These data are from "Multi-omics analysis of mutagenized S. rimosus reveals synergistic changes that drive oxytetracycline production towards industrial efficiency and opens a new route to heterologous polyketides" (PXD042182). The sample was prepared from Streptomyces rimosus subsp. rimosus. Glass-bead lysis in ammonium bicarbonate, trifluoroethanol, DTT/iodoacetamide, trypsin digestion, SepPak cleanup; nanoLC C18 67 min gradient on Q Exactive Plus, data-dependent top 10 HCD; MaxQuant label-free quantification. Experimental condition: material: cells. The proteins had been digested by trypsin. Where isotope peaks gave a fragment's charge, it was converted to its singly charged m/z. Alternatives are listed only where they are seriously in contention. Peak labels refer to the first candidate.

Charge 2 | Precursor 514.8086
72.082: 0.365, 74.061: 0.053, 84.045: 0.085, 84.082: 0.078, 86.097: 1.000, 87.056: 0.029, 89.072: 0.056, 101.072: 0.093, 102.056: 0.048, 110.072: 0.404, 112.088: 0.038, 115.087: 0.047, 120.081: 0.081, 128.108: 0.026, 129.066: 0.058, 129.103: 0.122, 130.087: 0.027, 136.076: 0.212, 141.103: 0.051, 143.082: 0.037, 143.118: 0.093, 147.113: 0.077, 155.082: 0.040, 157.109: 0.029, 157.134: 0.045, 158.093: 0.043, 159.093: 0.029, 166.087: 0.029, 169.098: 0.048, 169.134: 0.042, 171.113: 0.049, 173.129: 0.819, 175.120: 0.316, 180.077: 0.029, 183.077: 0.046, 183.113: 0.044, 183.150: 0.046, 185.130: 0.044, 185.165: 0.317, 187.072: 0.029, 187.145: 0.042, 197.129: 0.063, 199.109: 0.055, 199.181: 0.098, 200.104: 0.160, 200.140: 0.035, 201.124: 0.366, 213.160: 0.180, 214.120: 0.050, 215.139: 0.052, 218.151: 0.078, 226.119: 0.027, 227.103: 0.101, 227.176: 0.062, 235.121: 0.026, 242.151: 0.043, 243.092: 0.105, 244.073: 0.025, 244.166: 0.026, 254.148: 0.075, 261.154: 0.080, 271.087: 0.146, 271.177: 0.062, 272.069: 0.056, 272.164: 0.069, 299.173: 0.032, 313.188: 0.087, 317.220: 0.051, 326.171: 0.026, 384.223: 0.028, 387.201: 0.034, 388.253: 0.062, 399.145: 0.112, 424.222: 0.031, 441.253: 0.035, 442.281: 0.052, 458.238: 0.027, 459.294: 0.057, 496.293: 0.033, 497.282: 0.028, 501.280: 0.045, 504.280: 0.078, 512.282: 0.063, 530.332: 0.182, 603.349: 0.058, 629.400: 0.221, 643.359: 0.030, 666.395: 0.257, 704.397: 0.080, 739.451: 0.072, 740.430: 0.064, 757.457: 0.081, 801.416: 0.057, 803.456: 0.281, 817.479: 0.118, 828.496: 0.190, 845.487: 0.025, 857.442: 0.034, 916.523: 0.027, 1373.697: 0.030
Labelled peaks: 72.08 Imm-V; 84.05 Imm-Q-NH3; 84.08 Imm-K-NH3; 86.10 Imm-L/I; 101.07 Imm-Q; 129.10 y(1)-H2O; 130.09 y(1)-NH3; 147.11 y(1); 173.13 a(2); 183.11 b(2)-H2O; 200.14 y(2)-H2O; 201.12 b(2); 214.12 internal AAA; 218.15 y(2); 242.15 internal VAA; 244.17 a(3); 254.15 b(3)-H2O; 272.16 b(3); 299.17 internal AQV; 313.19 internal IAQ; 317.22 y(3); 388.25 y(4); 459.29 y(5); 530.33 y(6); 629.40 y(7); 740.43 y(8)-NH3; 757.46 y(8); 828.50 y(9)
Matches:
- SIAQVAAAVAK 99%
Monoisotopic mass: 1027.6026 Da
Bonds covered: 9 of 10
Protein match: histidine kinase (barA1, A0ABY3YRU7)
Organism: Streptomyces rimosus